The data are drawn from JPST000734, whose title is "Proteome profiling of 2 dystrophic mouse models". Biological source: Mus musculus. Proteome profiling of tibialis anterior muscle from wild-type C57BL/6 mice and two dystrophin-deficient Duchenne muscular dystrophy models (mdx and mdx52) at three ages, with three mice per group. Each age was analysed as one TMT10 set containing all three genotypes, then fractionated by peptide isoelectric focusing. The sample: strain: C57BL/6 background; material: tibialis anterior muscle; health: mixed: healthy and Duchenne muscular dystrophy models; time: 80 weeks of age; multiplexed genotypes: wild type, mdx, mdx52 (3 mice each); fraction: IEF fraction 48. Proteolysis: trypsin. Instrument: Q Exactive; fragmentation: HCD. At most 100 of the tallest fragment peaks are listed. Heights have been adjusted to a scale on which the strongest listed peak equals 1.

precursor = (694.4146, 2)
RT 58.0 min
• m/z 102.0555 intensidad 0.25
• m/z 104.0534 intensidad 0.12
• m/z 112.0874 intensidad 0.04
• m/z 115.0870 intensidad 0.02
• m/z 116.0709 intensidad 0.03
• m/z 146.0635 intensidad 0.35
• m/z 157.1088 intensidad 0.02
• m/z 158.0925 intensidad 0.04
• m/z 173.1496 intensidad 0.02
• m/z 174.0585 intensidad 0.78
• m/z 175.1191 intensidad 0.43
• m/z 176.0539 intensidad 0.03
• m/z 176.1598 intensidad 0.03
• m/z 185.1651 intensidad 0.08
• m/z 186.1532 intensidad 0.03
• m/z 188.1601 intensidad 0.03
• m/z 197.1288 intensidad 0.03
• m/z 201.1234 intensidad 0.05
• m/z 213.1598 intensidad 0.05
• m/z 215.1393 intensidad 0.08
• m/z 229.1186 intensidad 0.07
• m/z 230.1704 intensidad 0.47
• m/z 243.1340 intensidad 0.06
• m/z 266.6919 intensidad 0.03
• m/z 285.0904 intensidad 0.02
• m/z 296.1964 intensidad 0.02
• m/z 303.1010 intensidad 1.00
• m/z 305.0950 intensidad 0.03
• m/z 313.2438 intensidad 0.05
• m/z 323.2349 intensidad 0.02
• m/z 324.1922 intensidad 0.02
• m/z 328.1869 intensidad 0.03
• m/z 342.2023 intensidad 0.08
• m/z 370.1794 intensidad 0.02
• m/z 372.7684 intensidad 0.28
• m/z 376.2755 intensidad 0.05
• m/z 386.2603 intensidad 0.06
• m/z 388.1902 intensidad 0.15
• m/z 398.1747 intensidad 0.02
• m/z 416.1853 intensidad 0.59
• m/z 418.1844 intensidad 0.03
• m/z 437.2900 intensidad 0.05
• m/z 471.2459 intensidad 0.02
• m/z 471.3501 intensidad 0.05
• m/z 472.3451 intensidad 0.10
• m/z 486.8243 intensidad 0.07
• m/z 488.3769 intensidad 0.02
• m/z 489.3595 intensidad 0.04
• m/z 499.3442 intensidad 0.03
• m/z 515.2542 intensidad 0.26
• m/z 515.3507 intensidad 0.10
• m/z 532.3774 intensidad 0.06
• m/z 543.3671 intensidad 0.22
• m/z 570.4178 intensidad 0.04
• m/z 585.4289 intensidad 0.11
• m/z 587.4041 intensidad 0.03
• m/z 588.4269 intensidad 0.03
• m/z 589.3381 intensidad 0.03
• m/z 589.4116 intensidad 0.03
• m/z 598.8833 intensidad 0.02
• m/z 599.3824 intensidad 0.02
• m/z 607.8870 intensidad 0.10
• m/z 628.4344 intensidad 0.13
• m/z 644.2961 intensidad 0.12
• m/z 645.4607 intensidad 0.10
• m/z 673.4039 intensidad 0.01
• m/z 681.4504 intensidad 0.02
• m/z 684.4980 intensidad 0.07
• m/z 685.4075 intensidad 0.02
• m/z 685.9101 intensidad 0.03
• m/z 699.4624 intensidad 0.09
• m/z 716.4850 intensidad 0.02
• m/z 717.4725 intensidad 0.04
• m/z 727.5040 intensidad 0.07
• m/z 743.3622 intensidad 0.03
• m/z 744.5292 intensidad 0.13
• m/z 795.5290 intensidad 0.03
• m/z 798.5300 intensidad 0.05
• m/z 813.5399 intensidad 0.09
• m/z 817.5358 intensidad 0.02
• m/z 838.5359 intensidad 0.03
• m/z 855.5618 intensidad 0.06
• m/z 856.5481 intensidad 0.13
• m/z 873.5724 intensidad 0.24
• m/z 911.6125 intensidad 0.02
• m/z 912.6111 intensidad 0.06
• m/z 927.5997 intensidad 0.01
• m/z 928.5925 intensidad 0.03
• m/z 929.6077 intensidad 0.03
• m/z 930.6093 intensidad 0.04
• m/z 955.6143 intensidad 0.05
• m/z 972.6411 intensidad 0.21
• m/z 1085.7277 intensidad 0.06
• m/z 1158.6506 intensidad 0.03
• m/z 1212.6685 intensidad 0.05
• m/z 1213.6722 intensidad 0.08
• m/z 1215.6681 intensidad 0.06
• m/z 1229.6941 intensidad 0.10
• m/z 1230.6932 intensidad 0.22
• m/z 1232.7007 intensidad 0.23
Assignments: 102.0555 is imm. E, 104.0534 is imm. M, 112.0874 is imm. R-NH3, 146.0635 is a1, 157.1088 is y1-H2O, 158.0925 is y1-NH3, 174.0585 is b1, 175.1191 is y1, 185.1651 is int LV-CO, 201.1234 is int VE-CO, 213.1598 is int LV, 215.1393 is int EL-CO, 229.1186 is int VE, 230.1704 is tag ion, 243.1340 is int EL, 285.0904 is b2-H2O, 303.1010 is b2, 324.1922 is int ELV-H2O, 328.1869 is int VEV, 342.2023 is int ELV, 372.7684 is y4++, 388.1902 is a3, 398.1747 is b3-H2O, 416.1853 is b3, 437.2900 is y5++, 471.2459 is int ELVE, 471.3501 is int LK[TMT6plex], 486.8243 is y6++, 515.2542 is b4, 515.3507 is y2-NH3, 532.3774 is y2, 543.3671 is y7++, 570.4178 is int VLK[TMT6plex], 598.8833 is y8-H2O++, 599.3824 is y8-H2O++ 13C, 607.8870 is y8++, 628.4344 is y3-NH3, 644.2961 is b5, 645.4607 is y3, 685.4075 is precursor-H2O++, 685.9101 is precursor-H2O++ 13C, 699.4624 is int EVLK[TMT6plex], 727.5040 is y4-NH3, 743.3622 is b6, 744.5292 is y4, 855.5618 is y5-H2O, 856.5481 is y5-NH3, 873.5724 is y5, 955.6143 is y6-NH3, 972.6411 is y6, 1085.7277 is y7
Top hit: [Acetyl]-MELVEVLK[TMT6plex]R (99%)
Formula: C59[13C]4H111N14[15N]O17S | Theoretical neutral mass: 1386.8108 Da | Precursor mass error: +2.8 ppm | Bond coverage: 8 of 8 | Observed mass: 1386.815 Da | Order taken from the database: none